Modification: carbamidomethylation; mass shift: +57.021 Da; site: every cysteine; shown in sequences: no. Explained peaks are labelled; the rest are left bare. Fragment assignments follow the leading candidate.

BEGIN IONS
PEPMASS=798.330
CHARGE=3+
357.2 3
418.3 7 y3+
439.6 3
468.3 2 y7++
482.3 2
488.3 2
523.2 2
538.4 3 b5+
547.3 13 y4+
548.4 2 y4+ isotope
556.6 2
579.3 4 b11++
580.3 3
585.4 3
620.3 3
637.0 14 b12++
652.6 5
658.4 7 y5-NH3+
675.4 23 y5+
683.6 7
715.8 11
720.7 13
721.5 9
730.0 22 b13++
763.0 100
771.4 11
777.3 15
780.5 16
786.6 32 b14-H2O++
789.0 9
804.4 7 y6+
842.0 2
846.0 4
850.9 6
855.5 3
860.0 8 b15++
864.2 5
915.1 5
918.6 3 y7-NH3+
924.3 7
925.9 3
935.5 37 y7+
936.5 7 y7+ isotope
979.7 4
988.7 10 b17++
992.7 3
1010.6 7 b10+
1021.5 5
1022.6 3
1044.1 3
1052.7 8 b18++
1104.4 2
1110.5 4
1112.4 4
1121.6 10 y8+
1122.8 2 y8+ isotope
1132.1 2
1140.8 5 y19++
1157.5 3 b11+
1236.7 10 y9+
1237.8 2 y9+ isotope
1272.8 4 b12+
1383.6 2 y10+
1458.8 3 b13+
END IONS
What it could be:
1. IGETHEGASQM(ox)DWMEQEQDR, 0.99
Modifications: oxidation on M11
Share of listed intensity explained: 48%
Backbone bonds with an ion: 11 of 19
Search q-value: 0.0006
Protein: Elongation factor G (fusA, A6QEJ9)
Location: 40-59
Taxon: Staphylococcus aureus
Precursor neutral mass: 2391.968 Da

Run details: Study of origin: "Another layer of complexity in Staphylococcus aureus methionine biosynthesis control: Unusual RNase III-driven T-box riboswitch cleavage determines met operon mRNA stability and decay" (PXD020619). Material from Staphylococcus aureus subsp. aureus str. Newman was analysed. The sample: strain: Newman; material: cells; medium: chemically defined medium without methionine; treatment: methionine addition after methionine deprivation; dose: 10 mM methionine. For digestion, trypsin was used. Fragment masses are of low resolution, good to about 0.5 m/z.